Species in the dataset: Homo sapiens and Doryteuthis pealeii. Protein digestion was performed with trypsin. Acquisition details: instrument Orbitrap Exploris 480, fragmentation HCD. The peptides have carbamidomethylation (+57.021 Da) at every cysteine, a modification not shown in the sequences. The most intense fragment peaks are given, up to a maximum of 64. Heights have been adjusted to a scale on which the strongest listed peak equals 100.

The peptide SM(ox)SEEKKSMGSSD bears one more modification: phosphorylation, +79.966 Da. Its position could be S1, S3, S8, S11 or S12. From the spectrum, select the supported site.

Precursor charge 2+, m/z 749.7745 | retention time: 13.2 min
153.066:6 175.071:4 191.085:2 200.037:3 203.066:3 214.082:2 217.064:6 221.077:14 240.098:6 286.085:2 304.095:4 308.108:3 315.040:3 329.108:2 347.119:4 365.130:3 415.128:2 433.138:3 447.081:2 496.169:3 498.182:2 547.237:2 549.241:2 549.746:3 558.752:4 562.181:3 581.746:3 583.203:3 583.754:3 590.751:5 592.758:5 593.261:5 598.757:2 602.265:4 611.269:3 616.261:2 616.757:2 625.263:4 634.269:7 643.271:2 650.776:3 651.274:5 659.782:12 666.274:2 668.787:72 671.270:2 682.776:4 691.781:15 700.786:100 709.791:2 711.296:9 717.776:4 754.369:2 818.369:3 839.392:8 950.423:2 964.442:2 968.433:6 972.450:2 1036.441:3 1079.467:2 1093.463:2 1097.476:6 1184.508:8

S(ph)M(ox)SEEKKSMGSSD, modified at S1. Evidence: b2 at 315.040, y11²⁺ at 592.758 and y11 at 1184.508. Fits S1. Does not fit S3. On the basis of y7 at 711.296, y8 at 839.392 and y11 at 1184.508, the site that fits is S1, not S8. Modification at S1 explains y7 at 711.296, y8 at 839.392 and y11 at 1184.508; modification at S11 does not.

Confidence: near certain
Annotation:
221.077,y2
308.108,y3
365.130,y4
496.169,y5
583.203,y6
711.296,y7
839.392,y8
968.433,y9
1097.476,y10
549.241,y10²⁺
1184.508,y11
592.758,y11²⁺
666.274,y12²⁺
315.040,b2
203.066,y2-H2O
347.119,y4-H2O
950.423,y9-H2O
1079.467,y10-H2O
583.754,y11-H2O²⁺
217.064,b2-H3PO4
304.095,b3-H3PO4
433.138,b4-H3PO4
562.181,b5-H3PO4
818.369,b7-H3PO4
1036.441,b9-H3PO4
1093.463,b10-H3PO4
547.237,b10-H3PO4²⁺
590.751,b11-H3PO4²⁺
634.269,b12-H3PO4²⁺
700.786,parent-H3PO4²⁺
717.776,parent-CH4SO²⁺
175.071,int SS
593.261,y11²⁺+i